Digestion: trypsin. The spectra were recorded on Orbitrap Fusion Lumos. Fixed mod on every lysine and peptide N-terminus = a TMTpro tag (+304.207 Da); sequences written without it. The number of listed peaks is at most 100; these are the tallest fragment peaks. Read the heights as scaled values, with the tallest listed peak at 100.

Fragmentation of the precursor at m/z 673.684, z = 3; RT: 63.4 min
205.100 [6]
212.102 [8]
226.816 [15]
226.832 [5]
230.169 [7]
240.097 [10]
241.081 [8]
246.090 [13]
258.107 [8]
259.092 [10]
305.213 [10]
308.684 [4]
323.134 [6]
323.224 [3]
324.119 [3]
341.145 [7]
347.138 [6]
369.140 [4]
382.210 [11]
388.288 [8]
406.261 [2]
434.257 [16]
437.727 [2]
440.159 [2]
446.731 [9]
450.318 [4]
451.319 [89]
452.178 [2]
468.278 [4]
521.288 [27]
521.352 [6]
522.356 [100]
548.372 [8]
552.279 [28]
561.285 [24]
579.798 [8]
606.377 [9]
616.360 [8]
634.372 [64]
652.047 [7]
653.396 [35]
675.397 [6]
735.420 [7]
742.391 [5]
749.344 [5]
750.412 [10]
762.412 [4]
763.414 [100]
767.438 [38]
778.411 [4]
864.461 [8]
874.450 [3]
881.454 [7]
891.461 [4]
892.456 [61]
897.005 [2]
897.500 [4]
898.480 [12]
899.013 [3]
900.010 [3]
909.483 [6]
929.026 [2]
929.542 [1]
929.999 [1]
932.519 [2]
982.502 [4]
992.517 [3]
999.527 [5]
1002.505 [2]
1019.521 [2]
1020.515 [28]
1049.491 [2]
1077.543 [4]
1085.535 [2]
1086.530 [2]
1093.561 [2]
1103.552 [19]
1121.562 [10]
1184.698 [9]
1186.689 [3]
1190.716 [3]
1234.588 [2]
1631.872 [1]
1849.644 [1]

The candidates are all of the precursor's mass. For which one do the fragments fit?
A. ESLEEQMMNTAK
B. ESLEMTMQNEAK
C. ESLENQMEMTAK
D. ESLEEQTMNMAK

Choose D, ESLEEQTMNMAK. Tally of matched b and y ions: 9 for A, 6 for B, 6 for C and 13 for D.

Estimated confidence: 99%
Peak identities:
763.414 b4
522.356 y2
451.319 y1
634.372 b3
892.456 b5
767.438 y4
653.396 y3
1020.515 b6
521.288 b2
1103.552 b7-H2O
434.257 b1
246.090 int(MN)
898.480 y5
750.412 y4-NH3
305.213 tag ion
240.097 int(EQ-H2O)
259.092 int(EE)
1121.562 b7
606.377 a3
616.360 b3-H2O
864.461 a5
241.081 int(EE-H2O)
258.107 int(EQ)
881.454 y5-NH3
735.420 a4
347.138 int(TMN)
999.527 y6
982.502 y6-NH3
874.450 b5-H2O
992.517 a6
1002.505 b6-H2O
1093.561 a7
406.261 a1
1234.588 b8-H2O